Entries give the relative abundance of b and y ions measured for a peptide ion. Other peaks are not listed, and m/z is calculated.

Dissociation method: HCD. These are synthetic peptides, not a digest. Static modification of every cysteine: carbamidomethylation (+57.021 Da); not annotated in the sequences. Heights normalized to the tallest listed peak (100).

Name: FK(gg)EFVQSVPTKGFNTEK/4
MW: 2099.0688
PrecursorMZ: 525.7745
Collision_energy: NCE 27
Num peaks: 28
147.113 3 y1
319.661 3 y5++
333.666 2 b4++
341.182 6 y9+++
374.205 1 y10+++
383.200 3 b5++
390.214 2 b2
412.219 1 y7++
445.902 2 y12+++
447.229 3 b6++
462.743 4 y8++
490.745 3 b7++
491.246 4 y4
511.269 100 y9++
519.256 5 b3
560.803 6 y10++
575.298 1 b14+++
604.320 18 y11++
638.314 3 y5
666.325 23 b4
668.349 21 y12++
695.336 8 y6
765.393 18 b5
823.431 6 y7
893.452 3 b6
924.479 5 y8
980.484 4 b7
1021.531 13 y9

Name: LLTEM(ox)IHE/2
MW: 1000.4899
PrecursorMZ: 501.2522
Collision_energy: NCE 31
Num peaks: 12
148.060 2 y1
227.175 24 b2
285.119 56 y2
328.223 3 b3
388.168 3 y6++
398.203 11 y3
427.726 3 b7++
444.710 4 y7++
545.239 16 y4
674.281 17 y5
775.329 100 y6
888.413 18 y7

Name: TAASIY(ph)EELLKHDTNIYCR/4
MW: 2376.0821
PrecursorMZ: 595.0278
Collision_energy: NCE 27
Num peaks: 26
173.092 34 b2
244.129 6 b3
331.161 1 b4
335.150 2 y2
498.213 10 y3
539.740 5 y8++
603.788 5 y9++
611.297 4 y4
645.289 7 y14+++
660.330 6 y10++
682.983 22 y15+++
711.994 52 y16+++
716.872 5 y11++
725.340 5 y5
735.673 100 y17+++
759.352 10 y18+++
776.358 1 b13++
781.393 4 y12++
826.388 4 y6
845.914 7 y13++
883.904 1 b15++
941.415 3 y7
967.429 21 y14++
1023.971 4 y15++
1067.487 2 y16++
1078.474 2 y8

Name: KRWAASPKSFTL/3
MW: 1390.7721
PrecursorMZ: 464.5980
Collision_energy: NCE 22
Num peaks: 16
132.102 35 y1
233.150 9 y2
271.664 1 b4++
307.182 5 b5++
346.703 9 y6++
350.698 13 b6++
390.219 3 y7++
463.272 3 b8++
506.788 3 b9++
580.322 28 b10++
595.345 1 y5
630.846 100 b11++
632.346 2 y11++
692.398 18 y6
700.389 4 b6
779.430 5 y7

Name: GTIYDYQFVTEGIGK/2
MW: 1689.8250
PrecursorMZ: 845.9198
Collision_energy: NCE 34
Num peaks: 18
147.113 12 y1
159.076 13 b2
204.134 71 y2
272.160 18 b3
317.218 16 y3
374.240 71 y4
435.224 4 b4
503.282 36 y5
550.251 5 b5
604.330 100 y6
703.398 52 y7
713.314 1 b6
841.373 1 b7
850.467 77 y8
978.525 31 y9
1141.589 38 y10
1256.616 42 y11
1419.679 26 y12

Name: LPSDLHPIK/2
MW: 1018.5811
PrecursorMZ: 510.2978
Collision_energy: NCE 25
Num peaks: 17
147.113 5 y1
211.144 6 b2
357.250 9 y3
380.703 1 b7++
405.229 4 y7++
413.203 2 b4
437.245 2 b8++
453.756 100 y8++
494.309 2 y4
526.287 1 b5
607.393 3 y5
663.346 6 b6
722.420 3 y6
760.399 2 b7
809.452 20 y7
873.483 3 b8
906.504 12 y8

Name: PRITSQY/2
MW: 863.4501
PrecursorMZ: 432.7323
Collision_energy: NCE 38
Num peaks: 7
182.081 94 y1
234.650 12 b4++
254.161 100 b2
367.245 13 b3
468.293 37 b4
555.325 42 b5
683.383 28 b6

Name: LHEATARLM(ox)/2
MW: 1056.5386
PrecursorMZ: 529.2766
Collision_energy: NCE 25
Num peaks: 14
166.053 20 y1
251.150 73 b2
279.137 2 y2
380.193 22 b3
390.212 2 b7++
435.238 2 y3
446.754 3 b8++
451.230 7 b4
472.735 61 y8++
506.276 5 y4
552.278 2 b5
607.323 12 y5
678.360 33 y6
807.403 100 y7

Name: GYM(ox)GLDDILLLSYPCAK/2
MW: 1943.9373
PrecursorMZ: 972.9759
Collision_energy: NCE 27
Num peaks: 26
147.113 3 y1
218.150 3 y2
221.092 6 b2
368.127 12 b3
378.181 5 y3
425.149 9 b4
475.233 100 y4
538.233 11 b5
638.297 35 y5
653.260 8 b6
725.329 66 y6
768.287 7 b7
838.413 51 y7
862.934 3 y15++
881.371 15 b8
951.497 42 y8
994.455 12 b9
1064.581 43 y9
1107.539 12 b10
1177.665 10 y10
1220.623 7 b11
1292.692 12 y11
1307.655 3 b12
1407.719 32 y12
1520.803 4 y13
1577.824 16 y14

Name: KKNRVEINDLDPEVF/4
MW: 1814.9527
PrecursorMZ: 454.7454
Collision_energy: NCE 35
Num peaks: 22
129.102 50 b2++
166.086 100 y1
186.124 3 b3++
257.197 2 b2
265.155 6 y2
328.198 1 b8+++
366.540 2 b9+++
378.230 6 b6++
404.235 1 b10+++
434.772 9 b7++
491.250 5 y4
491.793 14 b8++
549.307 73 b9++
605.849 10 b10++
626.410 2 b5
663.362 36 b11++
711.889 3 b12++
755.452 3 b6
776.410 7 b13++
868.536 1 b7
1097.606 2 b9
1325.717 1 b11

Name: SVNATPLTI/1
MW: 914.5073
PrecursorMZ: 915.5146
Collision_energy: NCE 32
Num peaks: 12
132.102 1 y1
187.108 14 b2
233.150 48 y2
301.151 38 b3
346.234 7 y3
372.188 34 b4
443.286 100 y4
473.235 20 b5
544.334 11 y5
570.288 3 b6
683.372 2 b7
784.420 2 b8

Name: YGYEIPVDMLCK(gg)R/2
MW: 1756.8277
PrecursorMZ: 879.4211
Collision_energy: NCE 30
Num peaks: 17
175.119 2 y1
221.092 7 b2
384.155 9 b3
513.198 22 b4
566.784 9 y8++
577.287 2 y3
623.326 2 y9++
626.282 3 b5
690.372 2 y4
821.412 9 y5
822.403 2 b7
936.439 7 y6
937.430 2 b8
1035.507 4 y7
1132.560 100 y8
1245.644 7 y9
1374.687 2 y10

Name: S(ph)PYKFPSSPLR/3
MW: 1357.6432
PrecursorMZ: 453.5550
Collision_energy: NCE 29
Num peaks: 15
175.119 13 y1
193.132 23 y3++
236.648 6 y4++
288.203 6 y2
328.690 16 y6++
385.256 69 y3
402.224 4 y7++
466.272 11 y8++
472.288 42 y4
547.803 10 y9++
559.320 38 y5
596.330 17 y10++
656.373 100 y6
803.441 54 y7
931.536 9 y8